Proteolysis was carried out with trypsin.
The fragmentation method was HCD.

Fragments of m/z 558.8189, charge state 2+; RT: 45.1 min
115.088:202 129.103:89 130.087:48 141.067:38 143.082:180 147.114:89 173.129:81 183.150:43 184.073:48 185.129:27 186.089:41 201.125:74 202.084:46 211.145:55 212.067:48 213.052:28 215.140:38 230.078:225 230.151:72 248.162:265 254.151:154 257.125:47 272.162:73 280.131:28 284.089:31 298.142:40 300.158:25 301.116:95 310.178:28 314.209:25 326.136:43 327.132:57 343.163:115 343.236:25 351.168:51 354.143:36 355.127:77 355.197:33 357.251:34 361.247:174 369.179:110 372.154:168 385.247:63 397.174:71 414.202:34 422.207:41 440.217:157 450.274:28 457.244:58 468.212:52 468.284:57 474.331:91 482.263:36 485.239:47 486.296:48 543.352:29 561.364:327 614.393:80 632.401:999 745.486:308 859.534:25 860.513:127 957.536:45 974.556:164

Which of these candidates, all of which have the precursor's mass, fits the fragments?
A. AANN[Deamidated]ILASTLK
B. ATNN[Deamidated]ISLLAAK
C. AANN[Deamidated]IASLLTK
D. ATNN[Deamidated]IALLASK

C
b and y ions matched to peaks: 10 for A, 1 for B, 13 for C and 1 for D.

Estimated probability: 0.95
Competing matches: AAN[Deamidated]NIASLLTK - 0.05
Peak identities, taking the likeliest candidate: a_2 = 115.088; y_1-H2O = 129.103; y_1-NH3 = 130.087; b_2 = 143.082; y_1 = 147.114; int SL-CO = 173.129; int IA = 185.129; int AN = 186.089; int SL = 201.125; int NN[Deamidated]-CO = 202.084; int LT = 215.140; int NN[Deamidated] = 230.078; y_2-H2O = 230.151; y_2 = 248.162; int IAS-H2O = 254.151; b_3 = 257.125; int IAS = 272.162; int N[Deamidated]IA = 300.158; int ANN[Deamidated] = 301.116; int SLL = 314.209; int NN[Deamidated]I = 343.163; y_3-H2O = 343.236; b_4-H2O = 354.143; b_4-NH3 = 355.127; y_3 = 361.247; b_4 = 372.154; int IASL = 385.247; int ANN[Deamidated]I = 414.202; a_5 = 457.244; b_5-NH3 = 468.212; y_4 = 474.331; b_5 = 485.239; y_5-H2O = 543.352; y_5 = 561.364; y_6-H2O = 614.393; y_6 = 632.401; y_7 = 745.486; y_8 = 860.513; y_9-NH3 = 957.536; y_9 = 974.556